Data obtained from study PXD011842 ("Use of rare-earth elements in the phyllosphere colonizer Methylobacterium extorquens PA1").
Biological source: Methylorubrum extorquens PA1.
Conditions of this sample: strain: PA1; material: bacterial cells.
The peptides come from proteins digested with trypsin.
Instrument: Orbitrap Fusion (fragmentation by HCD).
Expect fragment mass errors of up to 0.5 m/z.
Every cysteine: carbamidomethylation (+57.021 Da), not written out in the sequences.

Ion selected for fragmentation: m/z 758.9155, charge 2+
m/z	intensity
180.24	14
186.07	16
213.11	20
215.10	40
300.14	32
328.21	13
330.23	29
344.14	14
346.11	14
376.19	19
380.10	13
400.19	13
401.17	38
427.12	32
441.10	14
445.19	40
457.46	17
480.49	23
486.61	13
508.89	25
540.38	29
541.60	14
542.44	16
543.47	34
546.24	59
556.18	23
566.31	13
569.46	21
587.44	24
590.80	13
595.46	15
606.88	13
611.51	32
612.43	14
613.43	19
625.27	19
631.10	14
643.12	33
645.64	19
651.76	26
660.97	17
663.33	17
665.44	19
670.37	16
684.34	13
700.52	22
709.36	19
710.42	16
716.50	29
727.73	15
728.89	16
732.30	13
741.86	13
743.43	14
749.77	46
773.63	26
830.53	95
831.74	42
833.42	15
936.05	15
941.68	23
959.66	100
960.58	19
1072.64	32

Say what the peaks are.
y3: 376.19
y5: 546.24
y7: 716.50
y8: 773.63
y9: 830.53
y10: 959.66
y10++: 480.49
y11: 1072.64
y12++: 587.44
y14++: 709.36
b2: 215.10
b3: 344.14
b4: 445.19
b4-H2O: 427.12
parent-H2O++: 749.77
y10 M+1: 960.58

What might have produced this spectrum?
{"VDETLEGGAVGLTKK": 0.99}

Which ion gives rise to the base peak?
The annotation at m/z 959.66 is y10, which stands for the last 10 residues (EGGAVGLTKK), charge 1+.